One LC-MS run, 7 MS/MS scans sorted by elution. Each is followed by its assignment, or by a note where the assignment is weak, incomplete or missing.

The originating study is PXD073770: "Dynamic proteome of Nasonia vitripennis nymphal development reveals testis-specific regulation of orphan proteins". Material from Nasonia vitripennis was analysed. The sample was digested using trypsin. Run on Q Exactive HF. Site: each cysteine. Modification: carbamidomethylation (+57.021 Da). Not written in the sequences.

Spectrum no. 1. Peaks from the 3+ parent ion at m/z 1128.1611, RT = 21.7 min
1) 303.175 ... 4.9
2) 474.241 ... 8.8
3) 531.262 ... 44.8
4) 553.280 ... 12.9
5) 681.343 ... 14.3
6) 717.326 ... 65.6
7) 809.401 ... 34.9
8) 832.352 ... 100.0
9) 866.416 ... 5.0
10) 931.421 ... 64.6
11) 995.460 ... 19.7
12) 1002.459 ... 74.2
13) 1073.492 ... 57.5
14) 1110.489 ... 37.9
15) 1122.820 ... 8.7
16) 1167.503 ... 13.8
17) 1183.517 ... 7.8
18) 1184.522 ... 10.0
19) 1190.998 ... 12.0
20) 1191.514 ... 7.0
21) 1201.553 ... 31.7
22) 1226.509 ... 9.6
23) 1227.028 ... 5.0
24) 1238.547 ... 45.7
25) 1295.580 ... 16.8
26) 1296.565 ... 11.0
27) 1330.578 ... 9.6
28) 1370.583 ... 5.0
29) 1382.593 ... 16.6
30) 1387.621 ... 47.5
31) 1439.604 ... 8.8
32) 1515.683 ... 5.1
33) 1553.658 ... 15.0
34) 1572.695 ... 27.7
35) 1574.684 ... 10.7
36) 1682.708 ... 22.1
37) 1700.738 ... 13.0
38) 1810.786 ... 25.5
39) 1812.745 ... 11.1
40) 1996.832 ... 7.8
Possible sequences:
- RGPGGQQQGEN[Deamidated]GAGSGNEGAGQGEQAAVDGEGGNQR, 99%
Calculated mass: 3381.4551 Da
Backbone bonds with an ion: 26 of 35
Assignments:
1) 303.175 ... 4.9 = y(2)
2) 474.241 ... 8.8 = y(4)
3) 531.262 ... 44.8 = y(5)
4) 553.280 ... 12.9 = b(6)
5) 681.343 ... 14.3 = b(7)
6) 717.326 ... 65.6 = y(7)
7) 809.401 ... 34.9 = b(8)
8) 832.352 ... 100.0 = y(8)
9) 866.416 ... 5.0 = b(9)
10) 931.421 ... 64.6 = y(9)
11) 995.460 ... 19.7 = b(10)
12) 1002.459 ... 74.2 = y(10)
13) 1073.492 ... 57.5 = y(11)
14) 1110.489 ... 37.9 = b(11)
15) 1122.820 ... 8.7 = n/a
16) 1167.503 ... 13.8 = b(12)
17) 1183.517 ... 7.8 = n/a
18) 1184.522 ... 10.0 = y(12)-17
19) 1190.998 ... 12.0 = b(26)^2+
20) 1191.514 ... 7.0 = n/a
21) 1201.553 ... 31.7 = y(12)
22) 1226.509 ... 9.6 = b(27)^2+
23) 1227.028 ... 5.0 = n/a
24) 1238.547 ... 45.7 = b(13)
25) 1295.580 ... 16.8 = b(14)
26) 1296.565 ... 11.0 = n/a
27) 1330.578 ... 9.6 = y(13)
28) 1370.583 ... 5.0 = y(14)-17
29) 1382.593 ... 16.6 = b(15)
30) 1387.621 ... 47.5 = y(14)
31) 1439.604 ... 8.8 = b(16)
32) 1515.683 ... 5.1 = y(15)
33) 1553.658 ... 15.0 = b(17)
34) 1572.695 ... 27.7 = y(16)
35) 1574.684 ... 10.7 = n/a
36) 1682.708 ... 22.1 = b(18)
37) 1700.738 ... 13.0 = y(18)
38) 1810.786 ... 25.5 = b(20)
39) 1812.745 ... 11.1 = y(19)-17
40) 1996.832 ... 7.8 = n/a

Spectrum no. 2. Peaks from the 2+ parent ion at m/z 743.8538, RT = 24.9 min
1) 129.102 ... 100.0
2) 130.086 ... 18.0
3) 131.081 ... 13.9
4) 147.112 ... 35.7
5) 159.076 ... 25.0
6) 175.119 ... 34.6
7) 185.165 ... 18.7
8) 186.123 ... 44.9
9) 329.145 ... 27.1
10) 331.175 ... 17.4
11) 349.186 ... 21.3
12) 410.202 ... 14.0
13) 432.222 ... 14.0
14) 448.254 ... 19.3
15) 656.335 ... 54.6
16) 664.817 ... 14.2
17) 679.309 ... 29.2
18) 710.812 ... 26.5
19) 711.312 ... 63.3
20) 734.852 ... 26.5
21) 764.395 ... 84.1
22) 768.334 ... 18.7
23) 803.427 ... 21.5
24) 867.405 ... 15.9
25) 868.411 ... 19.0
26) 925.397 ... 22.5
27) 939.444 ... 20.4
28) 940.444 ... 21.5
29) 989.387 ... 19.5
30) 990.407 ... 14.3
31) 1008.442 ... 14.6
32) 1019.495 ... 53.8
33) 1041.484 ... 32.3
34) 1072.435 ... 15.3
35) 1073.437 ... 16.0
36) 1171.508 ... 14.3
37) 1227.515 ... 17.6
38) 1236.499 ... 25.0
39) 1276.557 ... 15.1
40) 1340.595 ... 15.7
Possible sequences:
- SASTVSEGQGEATLK + a sodium ion in place of a proton (+21.982 Da) (site open), 40%
- other, 60%
Assignments:
1) 129.102 ... 100.0 = y(1)-18
2) 130.086 ... 18.0 = y(1)-17
3) 131.081 ... 13.9 = a(2)
4) 147.112 ... 35.7 = y(1)
5) 159.076 ... 25.0 = b(2)
6) 175.119 ... 34.6 = n/a
7) 185.165 ... 18.7 = n/a
8) 186.123 ... 44.9 = n/a
9) 329.145 ... 27.1 = b(4)-18
10) 331.175 ... 17.4 = n/a
11) 349.186 ... 21.3 = n/a
12) 410.202 ... 14.0 = n/a
13) 432.222 ... 14.0 = n/a
14) 448.254 ... 19.3 = n/a
15) 656.335 ... 54.6 = n/a
16) 664.817 ... 14.2 = y(13)^2+
17) 679.309 ... 29.2 = n/a
18) 710.812 ... 26.5 = n/a
19) 711.312 ... 63.3 = n/a
20) 734.852 ... 26.5 = precursor-18^2+
21) 764.395 ... 84.1 = n/a
22) 768.334 ... 18.7 = n/a
23) 803.427 ... 21.5 = y(8)
24) 867.405 ... 15.9 = n/a
25) 868.411 ... 19.0 = n/a
26) 925.397 ... 22.5 = n/a
27) 939.444 ... 20.4 = n/a
28) 940.444 ... 21.5 = n/a
29) 989.387 ... 19.5 = n/a
30) 990.407 ... 14.3 = n/a
31) 1008.442 ... 14.6 = n/a
32) 1019.495 ... 53.8 = n/a
33) 1041.484 ... 32.3 = y(10)
34) 1072.435 ... 15.3 = n/a
35) 1073.437 ... 16.0 = n/a
36) 1171.508 ... 14.3 = n/a
37) 1227.515 ... 17.6 = b(13)
38) 1236.499 ... 25.0 = n/a
39) 1276.557 ... 15.1 = n/a
40) 1340.595 ... 15.7 = b(14)

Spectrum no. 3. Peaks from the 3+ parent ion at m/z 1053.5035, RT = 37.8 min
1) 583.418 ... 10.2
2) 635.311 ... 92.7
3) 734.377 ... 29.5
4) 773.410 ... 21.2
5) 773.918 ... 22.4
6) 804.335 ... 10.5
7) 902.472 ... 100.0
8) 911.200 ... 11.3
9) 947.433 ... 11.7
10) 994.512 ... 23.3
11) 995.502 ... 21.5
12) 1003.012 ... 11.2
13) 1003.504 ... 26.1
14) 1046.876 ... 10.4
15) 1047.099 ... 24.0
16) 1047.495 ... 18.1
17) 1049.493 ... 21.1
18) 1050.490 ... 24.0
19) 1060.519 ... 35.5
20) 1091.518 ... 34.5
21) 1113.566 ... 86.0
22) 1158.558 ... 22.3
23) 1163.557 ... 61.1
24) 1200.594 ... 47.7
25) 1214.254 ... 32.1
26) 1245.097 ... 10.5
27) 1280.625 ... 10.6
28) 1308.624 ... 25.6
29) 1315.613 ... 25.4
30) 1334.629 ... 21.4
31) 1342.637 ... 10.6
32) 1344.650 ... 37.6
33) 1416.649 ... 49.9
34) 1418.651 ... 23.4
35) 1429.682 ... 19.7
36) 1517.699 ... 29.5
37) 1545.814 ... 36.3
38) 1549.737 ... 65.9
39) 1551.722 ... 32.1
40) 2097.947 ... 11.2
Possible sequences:
- STGPGAAGPGGHLPGQSPTSQDSPNPAVSTGNTR isolated at M+1, 90%
Calculated mass: 3156.4820 Da
Backbone bonds with an ion: 11 of 33
Assignments:
1) 583.418 ... 10.2 = n/a
2) 635.311 ... 92.7 = y(6)
3) 734.377 ... 29.5 = y(7)
4) 773.410 ... 21.2 = n/a
5) 773.918 ... 22.4 = n/a
6) 804.335 ... 10.5 = n/a
7) 902.472 ... 100.0 = y(9)
8) 911.200 ... 11.3 = n/a
9) 947.433 ... 11.7 = b(12)
10) 994.512 ... 23.3 = n/a
11) 995.502 ... 21.5 = n/a
12) 1003.012 ... 11.2 = n/a
13) 1003.504 ... 26.1 = n/a
14) 1046.876 ... 10.4 = n/a
15) 1047.099 ... 24.0 = n/a
16) 1047.495 ... 18.1 = precursor-17^3+
17) 1049.493 ... 21.1 = y(21)^2+
18) 1050.490 ... 24.0 = n/a
19) 1060.519 ... 35.5 = b(13)
20) 1091.518 ... 34.5 = n/a
21) 1113.566 ... 86.0 = y(11)
22) 1158.558 ... 22.3 = n/a
23) 1163.557 ... 61.1 = n/a
24) 1200.594 ... 47.7 = y(12)
25) 1214.254 ... 32.1 = n/a
26) 1245.097 ... 10.5 = n/a
27) 1280.625 ... 10.6 = n/a
28) 1308.624 ... 25.6 = y(27)^2+
29) 1315.613 ... 25.4 = y(13)
30) 1334.629 ... 21.4 = n/a
31) 1342.637 ... 10.6 = b(16)
32) 1344.650 ... 37.6 = n/a
33) 1416.649 ... 49.9 = n/a
34) 1418.651 ... 23.4 = n/a
35) 1429.682 ... 19.7 = b(17)
36) 1517.699 ... 29.5 = n/a
37) 1545.814 ... 36.3 = n/a
38) 1549.737 ... 65.9 = n/a
39) 1551.722 ... 32.1 = n/a
40) 2097.947 ... 11.2 = n/a

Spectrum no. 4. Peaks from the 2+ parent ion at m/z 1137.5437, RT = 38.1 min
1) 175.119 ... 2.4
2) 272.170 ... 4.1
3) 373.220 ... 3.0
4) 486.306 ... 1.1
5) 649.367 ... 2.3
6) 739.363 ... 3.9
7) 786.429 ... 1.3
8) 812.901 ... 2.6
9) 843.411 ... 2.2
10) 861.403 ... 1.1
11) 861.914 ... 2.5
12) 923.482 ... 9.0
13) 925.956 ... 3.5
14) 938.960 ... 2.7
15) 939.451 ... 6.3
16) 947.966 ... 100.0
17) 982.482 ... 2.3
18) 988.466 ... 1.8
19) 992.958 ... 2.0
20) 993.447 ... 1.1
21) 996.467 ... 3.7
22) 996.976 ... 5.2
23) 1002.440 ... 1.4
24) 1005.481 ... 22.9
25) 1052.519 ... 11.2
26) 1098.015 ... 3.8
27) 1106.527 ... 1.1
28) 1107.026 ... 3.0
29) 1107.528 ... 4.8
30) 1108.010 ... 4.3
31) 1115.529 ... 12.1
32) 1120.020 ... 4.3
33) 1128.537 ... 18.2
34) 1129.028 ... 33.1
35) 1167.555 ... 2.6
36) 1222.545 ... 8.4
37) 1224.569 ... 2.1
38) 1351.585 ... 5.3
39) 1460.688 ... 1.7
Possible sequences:
- YTN[Deamidated]GVNFPGRDEHHYITPR, 95%
Calculated mass: 2273.0614 Da
Backbone bonds with an ion: 13 of 18
Assignments:
1) 175.119 ... 2.4 = y(1)
2) 272.170 ... 4.1 = y(2)
3) 373.220 ... 3.0 = y(3)
4) 486.306 ... 1.1 = y(4)
5) 649.367 ... 2.3 = y(5)
6) 739.363 ... 3.9 = y(12)^2+
7) 786.429 ... 1.3 = y(6)
8) 812.901 ... 2.6 = y(13)^2+
9) 843.411 ... 2.2 = n/a
10) 861.403 ... 1.1 = y(14)-17^2+
11) 861.914 ... 2.5 = n/a
12) 923.482 ... 9.0 = y(7)
13) 925.956 ... 3.5 = n/a
14) 938.960 ... 2.7 = y(16)-18^2+
15) 939.451 ... 6.3 = y(16)-17^2+
16) 947.966 ... 100.0 = y(16)^2+
17) 982.482 ... 2.3 = n/a
18) 988.466 ... 1.8 = n/a
19) 992.958 ... 2.0 = b(17)-18^2+
20) 993.447 ... 1.1 = b(17)-17^2+
21) 996.467 ... 3.7 = y(17)-18^2+
22) 996.976 ... 5.2 = y(17)-17^2+
23) 1002.440 ... 1.4 = n/a
24) 1005.481 ... 22.9 = y(17)^2+
25) 1052.519 ... 11.2 = y(8)
26) 1098.015 ... 3.8 = n/a
27) 1106.527 ... 1.1 = n/a
28) 1107.026 ... 3.0 = n/a
29) 1107.528 ... 4.8 = b(10)
30) 1108.010 ... 4.3 = n/a
31) 1115.529 ... 12.1 = n/a
32) 1120.020 ... 4.3 = n/a
33) 1128.537 ... 18.2 = precursor-18^2+
34) 1129.028 ... 33.1 = precursor-17^2+
35) 1167.555 ... 2.6 = y(9)
36) 1222.545 ... 8.4 = b(11)
37) 1224.569 ... 2.1 = n/a
38) 1351.585 ... 5.3 = b(12)
39) 1460.688 ... 1.7 = y(12)-17

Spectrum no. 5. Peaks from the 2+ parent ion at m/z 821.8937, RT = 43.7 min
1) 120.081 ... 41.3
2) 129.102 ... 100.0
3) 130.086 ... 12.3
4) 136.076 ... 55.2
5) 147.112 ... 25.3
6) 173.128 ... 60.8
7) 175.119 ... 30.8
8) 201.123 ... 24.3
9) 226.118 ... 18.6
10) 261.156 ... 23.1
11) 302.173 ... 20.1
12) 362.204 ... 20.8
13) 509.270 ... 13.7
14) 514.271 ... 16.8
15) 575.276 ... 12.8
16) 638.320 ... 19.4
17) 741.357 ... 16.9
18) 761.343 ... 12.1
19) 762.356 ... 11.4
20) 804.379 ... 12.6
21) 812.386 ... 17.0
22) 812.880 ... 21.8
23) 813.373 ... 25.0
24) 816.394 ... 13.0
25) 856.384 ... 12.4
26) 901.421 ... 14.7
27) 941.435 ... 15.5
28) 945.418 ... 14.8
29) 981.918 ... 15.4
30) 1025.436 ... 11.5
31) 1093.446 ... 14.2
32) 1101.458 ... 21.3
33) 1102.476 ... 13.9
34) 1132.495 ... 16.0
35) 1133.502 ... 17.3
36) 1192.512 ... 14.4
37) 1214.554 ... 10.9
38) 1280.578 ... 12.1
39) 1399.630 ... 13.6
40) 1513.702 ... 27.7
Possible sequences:
- KNGQINMDMTFTNK isolated at M+1, 99%
Calculated mass: 1640.7651 Da
Backbone bonds with an ion: 9 of 13
Assignments:
1) 120.081 ... 41.3 = immonium F
2) 129.102 ... 100.0 = y(1)-18
3) 130.086 ... 12.3 = y(1)-17
4) 136.076 ... 55.2 = n/a
5) 147.112 ... 25.3 = y(1)
6) 173.128 ... 60.8 = n/a
7) 175.119 ... 30.8 = n/a
8) 201.123 ... 24.3 = n/a
9) 226.118 ... 18.6 = b(2)-17
10) 261.156 ... 23.1 = y(2)
11) 302.173 ... 20.1 = n/a
12) 362.204 ... 20.8 = y(3)
13) 509.270 ... 13.7 = y(4)
14) 514.271 ... 16.8 = n/a
15) 575.276 ... 12.8 = n/a
16) 638.320 ... 19.4 = b(6)-17
17) 741.357 ... 16.9 = y(6)
18) 761.343 ... 12.1 = n/a
19) 762.356 ... 11.4 = n/a
20) 804.379 ... 12.6 = n/a
21) 812.386 ... 17.0 = precursor-18^2+
22) 812.880 ... 21.8 = precursor-17^2+
23) 813.373 ... 25.0 = n/a
24) 816.394 ... 13.0 = n/a
25) 856.384 ... 12.4 = y(7)
26) 901.421 ... 14.7 = b(8)
27) 941.435 ... 15.5 = n/a
28) 945.418 ... 14.8 = n/a
29) 981.918 ... 15.4 = n/a
30) 1025.436 ... 11.5 = n/a
31) 1093.446 ... 14.2 = n/a
32) 1101.458 ... 21.3 = y(9)
33) 1102.476 ... 13.9 = n/a
34) 1132.495 ... 16.0 = n/a
35) 1133.502 ... 17.3 = b(10)
36) 1192.512 ... 14.4 = n/a
37) 1214.554 ... 10.9 = y(10)
38) 1280.578 ... 12.1 = b(11)
39) 1399.630 ... 13.6 = y(12)
40) 1513.702 ... 27.7 = n/a

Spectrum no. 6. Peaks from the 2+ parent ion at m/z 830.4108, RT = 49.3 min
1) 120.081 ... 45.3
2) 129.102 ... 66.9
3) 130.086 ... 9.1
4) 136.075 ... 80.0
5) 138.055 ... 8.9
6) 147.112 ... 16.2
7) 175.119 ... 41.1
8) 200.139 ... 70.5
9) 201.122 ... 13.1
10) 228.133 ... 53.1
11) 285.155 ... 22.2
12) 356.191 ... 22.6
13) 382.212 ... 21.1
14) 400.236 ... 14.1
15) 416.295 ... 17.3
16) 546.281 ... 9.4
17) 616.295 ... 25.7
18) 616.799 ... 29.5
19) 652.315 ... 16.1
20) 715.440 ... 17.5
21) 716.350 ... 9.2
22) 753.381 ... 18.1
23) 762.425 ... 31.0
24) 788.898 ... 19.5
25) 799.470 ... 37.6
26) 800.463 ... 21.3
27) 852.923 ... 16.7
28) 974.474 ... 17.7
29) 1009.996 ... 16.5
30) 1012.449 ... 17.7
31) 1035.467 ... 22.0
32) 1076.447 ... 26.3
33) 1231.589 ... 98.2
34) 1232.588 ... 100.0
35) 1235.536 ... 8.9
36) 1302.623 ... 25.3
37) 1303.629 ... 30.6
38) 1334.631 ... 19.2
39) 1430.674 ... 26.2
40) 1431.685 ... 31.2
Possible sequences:
- NIGAAPVCESIHFSR isolated at M+2, 99%
Calculated mass: 1656.8042 Da
Backbone bonds with an ion: 7 of 14
Assignments:
1) 120.081 ... 45.3 = immonium F
2) 129.102 ... 66.9 = n/a
3) 130.086 ... 9.1 = n/a
4) 136.075 ... 80.0 = n/a
5) 138.055 ... 8.9 = n/a
6) 147.112 ... 16.2 = n/a
7) 175.119 ... 41.1 = y(1)
8) 200.139 ... 70.5 = a(2)
9) 201.122 ... 13.1 = internal SI
10) 228.133 ... 53.1 = b(2)
11) 285.155 ... 22.2 = b(3)
12) 356.191 ... 22.6 = b(4)
13) 382.212 ... 21.1 = n/a
14) 400.236 ... 14.1 = n/a
15) 416.295 ... 17.3 = n/a
16) 546.281 ... 9.4 = y(4)
17) 616.295 ... 25.7 = y(10)^2+
18) 616.799 ... 29.5 = y(10)^2+ M+1
19) 652.315 ... 16.1 = n/a
20) 715.440 ... 17.5 = n/a
21) 716.350 ... 9.2 = n/a
22) 753.381 ... 18.1 = n/a
23) 762.425 ... 31.0 = n/a
24) 788.898 ... 19.5 = n/a
25) 799.470 ... 37.6 = n/a
26) 800.463 ... 21.3 = n/a
27) 852.923 ... 16.7 = n/a
28) 974.474 ... 17.7 = n/a
29) 1009.996 ... 16.5 = n/a
30) 1012.449 ... 17.7 = n/a
31) 1035.467 ... 22.0 = y(8)
32) 1076.447 ... 26.3 = n/a
33) 1231.589 ... 98.2 = y(10)
34) 1232.588 ... 100.0 = y(10) M+1
35) 1235.536 ... 8.9 = n/a
36) 1302.623 ... 25.3 = y(11)
37) 1303.629 ... 30.6 = y(11) M+1
38) 1334.631 ... 19.2 = n/a
39) 1430.674 ... 26.2 = y(13)
40) 1431.685 ... 31.2 = y(13) M+1

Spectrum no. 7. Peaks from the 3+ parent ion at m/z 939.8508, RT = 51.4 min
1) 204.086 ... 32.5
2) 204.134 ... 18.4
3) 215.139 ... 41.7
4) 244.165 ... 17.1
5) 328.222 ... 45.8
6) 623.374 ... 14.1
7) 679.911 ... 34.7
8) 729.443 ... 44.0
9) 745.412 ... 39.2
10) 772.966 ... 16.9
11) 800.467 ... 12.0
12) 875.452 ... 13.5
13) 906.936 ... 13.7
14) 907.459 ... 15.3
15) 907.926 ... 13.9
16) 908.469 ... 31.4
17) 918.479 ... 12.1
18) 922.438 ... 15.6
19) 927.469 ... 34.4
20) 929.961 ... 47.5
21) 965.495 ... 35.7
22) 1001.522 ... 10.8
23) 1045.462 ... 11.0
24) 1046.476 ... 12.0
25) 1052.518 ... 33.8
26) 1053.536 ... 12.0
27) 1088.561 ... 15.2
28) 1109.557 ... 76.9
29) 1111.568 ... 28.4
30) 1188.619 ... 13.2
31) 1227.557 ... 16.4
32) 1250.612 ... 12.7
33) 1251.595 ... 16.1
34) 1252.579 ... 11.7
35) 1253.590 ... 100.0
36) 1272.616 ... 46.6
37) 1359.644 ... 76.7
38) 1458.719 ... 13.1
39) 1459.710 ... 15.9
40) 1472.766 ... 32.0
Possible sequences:
- TIILHKPAKNEIVSYGSGYGGNSLLGK isolated at M+1, 99%
Calculated mass: 2815.5232 Da
Backbone bonds with an ion: 13 of 26
Assignments:
1) 204.086 ... 32.5 = n/a
2) 204.134 ... 18.4 = y(2)
3) 215.139 ... 41.7 = b(2)
4) 244.165 ... 17.1 = n/a
5) 328.222 ... 45.8 = b(3)
6) 623.374 ... 14.1 = b(11)^2+
7) 679.911 ... 34.7 = b(12)^2+
8) 729.443 ... 44.0 = b(13)^2+
9) 745.412 ... 39.2 = y(8)
10) 772.966 ... 16.9 = b(14)^2+
11) 800.467 ... 12.0 = n/a
12) 875.452 ... 13.5 = n/a
13) 906.936 ... 13.7 = n/a
14) 907.459 ... 15.3 = n/a
15) 907.926 ... 13.9 = n/a
16) 908.469 ... 31.4 = y(9)
17) 918.479 ... 12.1 = n/a
18) 922.438 ... 15.6 = n/a
19) 927.469 ... 34.4 = n/a
20) 929.961 ... 47.5 = n/a
21) 965.495 ... 35.7 = y(10)
22) 1001.522 ... 10.8 = n/a
23) 1045.462 ... 11.0 = n/a
24) 1046.476 ... 12.0 = n/a
25) 1052.518 ... 33.8 = y(11)
26) 1053.536 ... 12.0 = n/a
27) 1088.561 ... 15.2 = n/a
28) 1109.557 ... 76.9 = y(12)
29) 1111.568 ... 28.4 = y(22)-17^2+
30) 1188.619 ... 13.2 = y(23)^2+
31) 1227.557 ... 16.4 = n/a
32) 1250.612 ... 12.7 = n/a
33) 1251.595 ... 16.1 = n/a
34) 1252.579 ... 11.7 = n/a
35) 1253.590 ... 100.0 = n/a
36) 1272.616 ... 46.6 = y(13)
37) 1359.644 ... 76.7 = y(14)
38) 1458.719 ... 13.1 = y(15)
39) 1459.710 ... 15.9 = y(15) M+1
40) 1472.766 ... 32.0 = n/a